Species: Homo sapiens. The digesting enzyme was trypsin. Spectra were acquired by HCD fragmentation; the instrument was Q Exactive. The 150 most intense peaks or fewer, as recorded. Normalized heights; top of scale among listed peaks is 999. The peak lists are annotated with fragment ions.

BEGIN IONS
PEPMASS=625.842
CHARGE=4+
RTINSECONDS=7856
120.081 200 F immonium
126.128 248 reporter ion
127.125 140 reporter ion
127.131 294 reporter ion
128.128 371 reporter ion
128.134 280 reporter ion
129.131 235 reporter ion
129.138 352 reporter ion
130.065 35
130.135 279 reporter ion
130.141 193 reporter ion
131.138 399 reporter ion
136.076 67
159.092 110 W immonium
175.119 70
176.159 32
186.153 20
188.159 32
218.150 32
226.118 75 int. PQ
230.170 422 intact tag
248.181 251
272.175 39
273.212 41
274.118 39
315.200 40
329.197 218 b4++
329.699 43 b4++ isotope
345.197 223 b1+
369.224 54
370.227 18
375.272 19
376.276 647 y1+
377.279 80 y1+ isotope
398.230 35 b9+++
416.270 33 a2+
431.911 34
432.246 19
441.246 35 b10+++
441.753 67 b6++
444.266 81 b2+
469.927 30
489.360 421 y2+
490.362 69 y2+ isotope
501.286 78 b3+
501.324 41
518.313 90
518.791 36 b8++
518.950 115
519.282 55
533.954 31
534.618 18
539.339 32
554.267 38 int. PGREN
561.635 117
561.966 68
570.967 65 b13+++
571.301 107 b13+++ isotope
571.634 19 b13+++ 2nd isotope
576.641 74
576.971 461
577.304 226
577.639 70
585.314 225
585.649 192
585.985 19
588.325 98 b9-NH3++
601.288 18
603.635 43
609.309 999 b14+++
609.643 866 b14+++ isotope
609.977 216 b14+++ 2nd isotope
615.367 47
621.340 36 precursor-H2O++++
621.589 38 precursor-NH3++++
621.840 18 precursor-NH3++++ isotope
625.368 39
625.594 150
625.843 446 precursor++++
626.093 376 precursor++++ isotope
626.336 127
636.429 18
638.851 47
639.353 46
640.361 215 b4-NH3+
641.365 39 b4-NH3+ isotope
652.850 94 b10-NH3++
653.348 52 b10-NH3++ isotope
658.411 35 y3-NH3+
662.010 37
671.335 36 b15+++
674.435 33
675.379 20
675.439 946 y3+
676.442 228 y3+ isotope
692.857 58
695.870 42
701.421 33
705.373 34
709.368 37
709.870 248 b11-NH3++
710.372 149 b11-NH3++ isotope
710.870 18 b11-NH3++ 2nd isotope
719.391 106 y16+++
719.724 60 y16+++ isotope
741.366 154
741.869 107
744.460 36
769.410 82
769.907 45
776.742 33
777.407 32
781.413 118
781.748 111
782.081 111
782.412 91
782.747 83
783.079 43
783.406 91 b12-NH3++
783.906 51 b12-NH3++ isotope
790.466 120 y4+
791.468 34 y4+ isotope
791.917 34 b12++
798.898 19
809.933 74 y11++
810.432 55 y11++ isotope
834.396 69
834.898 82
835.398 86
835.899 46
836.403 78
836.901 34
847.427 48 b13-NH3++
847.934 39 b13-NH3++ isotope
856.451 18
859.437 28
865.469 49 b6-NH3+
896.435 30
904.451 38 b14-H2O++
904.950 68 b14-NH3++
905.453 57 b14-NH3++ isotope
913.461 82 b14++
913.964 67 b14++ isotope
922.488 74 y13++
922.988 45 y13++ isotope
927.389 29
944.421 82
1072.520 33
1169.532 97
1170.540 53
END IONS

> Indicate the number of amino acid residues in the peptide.
17 residues in total.

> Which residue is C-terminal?
Lysine, i.e. K.

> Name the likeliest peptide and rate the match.
[+229.1629]-DVGRPQPGRENFQN[+0.9840]WLK[+229.1629]
How sure: 98%

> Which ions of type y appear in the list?
y1, y2, y3, y4, y11, y13 and y16.